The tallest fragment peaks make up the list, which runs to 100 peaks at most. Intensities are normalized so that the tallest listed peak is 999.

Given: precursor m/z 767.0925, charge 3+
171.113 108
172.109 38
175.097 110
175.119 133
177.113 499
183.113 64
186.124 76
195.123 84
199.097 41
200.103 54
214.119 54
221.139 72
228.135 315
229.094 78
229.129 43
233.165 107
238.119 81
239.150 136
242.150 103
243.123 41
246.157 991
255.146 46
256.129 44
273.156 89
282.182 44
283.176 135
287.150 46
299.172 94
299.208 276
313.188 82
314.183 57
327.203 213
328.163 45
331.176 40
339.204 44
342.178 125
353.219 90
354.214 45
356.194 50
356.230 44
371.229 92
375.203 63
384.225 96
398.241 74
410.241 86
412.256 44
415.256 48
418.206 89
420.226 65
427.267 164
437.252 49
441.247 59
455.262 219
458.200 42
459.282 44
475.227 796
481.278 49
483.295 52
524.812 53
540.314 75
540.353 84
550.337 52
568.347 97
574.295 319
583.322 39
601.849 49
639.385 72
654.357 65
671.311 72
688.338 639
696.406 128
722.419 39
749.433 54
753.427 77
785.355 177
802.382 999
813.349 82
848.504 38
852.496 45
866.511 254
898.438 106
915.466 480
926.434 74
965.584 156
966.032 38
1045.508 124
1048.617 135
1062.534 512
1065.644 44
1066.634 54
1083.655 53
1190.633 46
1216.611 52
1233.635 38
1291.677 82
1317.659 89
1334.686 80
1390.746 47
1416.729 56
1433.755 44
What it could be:
#1 LGGVGAIQAVVTK(carb)FINNVGGDAR, 90%
Elemental formula: C100H167N31O31
Theoretical neutral mass: 2298.2444 Da
Precursor error: +4.9 ppm
Intensity explained: 76%
Protein match: Group 1 truncated hemoglobin (NITINOP_3147, A0A0S4KUQ2)
Measured neutral mass: 2298.256 Da
Peak annotations:
171.113  b2
172.109  internal QA-CO
175.119  y1
186.124  internal NV-CO
200.103  internal QA
214.119  internal NV
228.135  b3
229.094  internal NN
229.129  y2-NH3
238.119  y5++
242.150  internal IQ
246.157  y2
255.146  internal TK(carb)-H2O
273.156  internal TK(carb)
299.172  internal QAV
299.208  a4
313.188  internal AIQ
327.203  b4
328.163  internal NNV
342.178  internal INN
356.230  a5
371.229  internal AVVT
375.203  internal FIN
384.225  b5
398.241  internal QAVV
412.256  internal IQAV
418.206  y4
420.226  internal TK(carb)F
427.267  a6
437.252  b6-H2O
441.247  internal INNV
455.262  b6
458.200  y5-NH3
475.227  y5
540.353  a7
550.337  b7-H2O
568.347  b7
574.295  y6
671.311  y7-NH3
688.338  y7
696.406  b8
785.355  y8-NH3
802.382  y8
848.504  b10-H2O
866.511  b10
898.438  y9-NH3
915.466  y9
965.584  b11
1045.508  y10-NH3
1048.617  b12-H2O
1062.534  y10
1066.634  b12
1216.611  y11-NH3
1233.635  y11
1317.659  y12-NH3
1334.686  y12
1416.729  y13-NH3
1433.755  y13

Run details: The biological source of the sample is Candidatus Nitrospira inopinata. Enzyme used for proteolysis: trypsin. Setup: Q Exactive HF, HCD.